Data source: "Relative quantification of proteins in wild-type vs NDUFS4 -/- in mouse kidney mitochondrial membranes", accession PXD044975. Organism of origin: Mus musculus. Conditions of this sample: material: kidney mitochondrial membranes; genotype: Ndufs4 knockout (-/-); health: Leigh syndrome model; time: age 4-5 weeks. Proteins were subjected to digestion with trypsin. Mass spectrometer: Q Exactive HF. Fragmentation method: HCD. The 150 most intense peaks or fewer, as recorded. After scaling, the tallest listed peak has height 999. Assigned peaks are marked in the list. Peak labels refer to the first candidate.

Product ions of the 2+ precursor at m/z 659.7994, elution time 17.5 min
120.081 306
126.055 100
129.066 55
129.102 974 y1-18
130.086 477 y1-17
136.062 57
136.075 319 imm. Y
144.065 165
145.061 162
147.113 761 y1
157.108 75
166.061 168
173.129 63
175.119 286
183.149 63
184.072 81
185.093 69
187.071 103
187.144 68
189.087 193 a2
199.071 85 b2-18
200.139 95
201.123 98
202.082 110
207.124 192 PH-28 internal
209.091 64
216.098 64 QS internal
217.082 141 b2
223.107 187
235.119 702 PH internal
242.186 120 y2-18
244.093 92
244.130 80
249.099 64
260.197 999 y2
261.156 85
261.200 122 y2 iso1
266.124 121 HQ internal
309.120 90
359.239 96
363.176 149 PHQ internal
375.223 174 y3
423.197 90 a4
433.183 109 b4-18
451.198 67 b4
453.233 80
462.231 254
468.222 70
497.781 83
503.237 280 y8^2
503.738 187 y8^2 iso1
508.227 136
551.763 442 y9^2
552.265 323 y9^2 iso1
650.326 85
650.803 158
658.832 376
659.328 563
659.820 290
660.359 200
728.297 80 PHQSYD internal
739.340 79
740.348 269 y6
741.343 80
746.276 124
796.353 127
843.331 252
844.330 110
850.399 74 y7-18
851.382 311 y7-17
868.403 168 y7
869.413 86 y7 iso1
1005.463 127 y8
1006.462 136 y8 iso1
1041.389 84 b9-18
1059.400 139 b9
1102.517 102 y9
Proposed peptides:
1. DTPHQSYDDLK, probability 0.99
Elemental formula: C56H83N15O22 | Matched intensity: 59% | Precursor neutral mass: 1317.584 Da | Order not fixed by the main ion series: D1-T2, S6-D8